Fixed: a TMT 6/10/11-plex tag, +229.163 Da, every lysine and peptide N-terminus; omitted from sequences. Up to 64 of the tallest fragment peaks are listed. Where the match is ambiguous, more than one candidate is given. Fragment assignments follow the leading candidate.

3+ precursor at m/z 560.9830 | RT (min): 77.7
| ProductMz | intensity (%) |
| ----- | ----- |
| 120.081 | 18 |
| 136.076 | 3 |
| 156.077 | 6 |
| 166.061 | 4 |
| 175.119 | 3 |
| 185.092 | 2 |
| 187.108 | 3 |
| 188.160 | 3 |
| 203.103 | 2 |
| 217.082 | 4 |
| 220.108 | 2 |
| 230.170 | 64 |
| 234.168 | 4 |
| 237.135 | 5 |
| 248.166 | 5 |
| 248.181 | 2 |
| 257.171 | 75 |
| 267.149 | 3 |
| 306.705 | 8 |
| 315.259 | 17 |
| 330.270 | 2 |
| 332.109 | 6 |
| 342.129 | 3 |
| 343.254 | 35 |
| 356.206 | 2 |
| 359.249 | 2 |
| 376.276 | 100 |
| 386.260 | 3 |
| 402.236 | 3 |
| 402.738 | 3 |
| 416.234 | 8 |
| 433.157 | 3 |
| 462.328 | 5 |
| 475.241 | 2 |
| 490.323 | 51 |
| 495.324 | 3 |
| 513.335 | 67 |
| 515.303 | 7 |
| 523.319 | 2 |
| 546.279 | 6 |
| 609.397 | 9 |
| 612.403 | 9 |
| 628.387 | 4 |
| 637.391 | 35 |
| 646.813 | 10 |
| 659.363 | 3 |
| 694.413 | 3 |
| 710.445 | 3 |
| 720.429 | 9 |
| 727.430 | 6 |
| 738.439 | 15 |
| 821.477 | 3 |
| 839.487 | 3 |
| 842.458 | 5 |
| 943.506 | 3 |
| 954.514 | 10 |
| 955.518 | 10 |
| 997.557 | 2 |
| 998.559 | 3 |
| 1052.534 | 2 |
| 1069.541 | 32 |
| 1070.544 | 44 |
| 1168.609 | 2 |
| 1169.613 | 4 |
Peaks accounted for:
y(1) +K: 376.276
y(2) +H: 513.335
y(2)^2: 257.171
y(3) +V: 612.403
y(3)^2: 306.705
y(4) +D: 727.430
y(5) +D: 842.458
y(6) +T: 943.506
b(1) +I: 343.254
b(2) +F: 490.323
b(3) +F: 637.391
b(4) +T: 738.439
b(5) +T: 839.487
b(6) +D: 954.514
b(7) +D: 1069.541
b(8) +V: 1168.609
y(1)-NH3: 359.249
y(2)-H2O: 495.324
b(4)-H2O: 720.429
b(5)-H2O: 821.477
a(1): 315.259
a(2): 462.328
a(3): 609.397
a(4): 710.445
internal-TT-H2O: 185.092
internal-TT: 203.103
internal-TD: 217.082
internal-VH: 237.135
internal-TDD: 332.109
internal-TTDD: 433.157
imm. F: 120.081
cleaved tag: 230.170
b(6)+i: 955.518
Interpretation: IFFTTDDVHK (99%)
Theoretical neutral mass: 1679.9289 Da | Precursor error: -1.0 ppm | Matched intensity: 80% | Backbone bonds with an ion: 9 of 9 | Source protein: Protein mesh (mesh, Q0KHY3) | Residues: 531-540 | Taxon: Drosophila melanogaster | Order not shown by the fragments: none

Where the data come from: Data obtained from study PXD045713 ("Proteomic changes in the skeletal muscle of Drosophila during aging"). Sample source (organism): Drosophila melanogaster. Sample details: run type: fraction series; strain: w1118; material: thorax (skeletal muscle), male; mixed conditions: age 1 week and 8 weeks; fraction: 8. The enzyme used for digestion was trypsin. Acquisition details: instrument Orbitrap Fusion, fragmentation HCD.